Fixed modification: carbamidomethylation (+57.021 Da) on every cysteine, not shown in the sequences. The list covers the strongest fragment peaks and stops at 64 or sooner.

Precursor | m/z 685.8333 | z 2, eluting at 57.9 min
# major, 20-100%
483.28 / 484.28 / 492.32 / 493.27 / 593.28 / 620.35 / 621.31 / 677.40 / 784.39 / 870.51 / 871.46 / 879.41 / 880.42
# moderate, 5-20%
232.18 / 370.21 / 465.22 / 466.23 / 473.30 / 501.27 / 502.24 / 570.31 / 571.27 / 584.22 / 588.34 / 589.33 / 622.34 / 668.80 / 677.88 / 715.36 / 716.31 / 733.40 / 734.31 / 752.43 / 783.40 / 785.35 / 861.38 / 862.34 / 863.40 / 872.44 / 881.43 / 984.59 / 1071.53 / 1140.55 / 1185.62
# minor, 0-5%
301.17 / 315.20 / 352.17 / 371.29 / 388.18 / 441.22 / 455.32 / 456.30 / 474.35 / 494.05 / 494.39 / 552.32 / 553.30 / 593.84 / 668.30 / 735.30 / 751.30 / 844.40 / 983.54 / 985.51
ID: SVNSLSYQPYGR
How sure: confident, 99%
Modified residues: none | Mass error: -7.7 ppm | Protein: Uncharacterized protein (AB1Y20_014688, A0AB34IBK7) | Location: 105-116
Fragment matches:
y2 232.18
y4 492.32
y5 620.35
y6 783.40
y7 870.51
y8 983.54
y10++ 593.28
b3 301.17
b4 388.18
b5 501.27
b6 588.34
b7 751.30
b8 879.41
b4-H2O 370.21
b5-H2O 483.28
b6-H2O 570.31
b7-H2O 733.40
b7-NH3 734.31
b8-H2O 861.38
b8-NH3 862.34
a5 473.30
b7-NH3 iso1 735.30

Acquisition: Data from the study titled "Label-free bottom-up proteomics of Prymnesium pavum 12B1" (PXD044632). In terms of species, the sample is from Prymnesium parvum. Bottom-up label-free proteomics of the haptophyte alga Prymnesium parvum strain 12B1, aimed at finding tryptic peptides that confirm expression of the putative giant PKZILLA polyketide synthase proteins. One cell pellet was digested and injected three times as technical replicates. Sample conditions: strain: 12B1; material: lyophilized cell pellet; extract: tryptic peptides (urea/SDS lysate). Digest: trypsin. Setup: Orbitrap Fusion, CID. The fragment scans are low resolution (about ±0.5 m/z).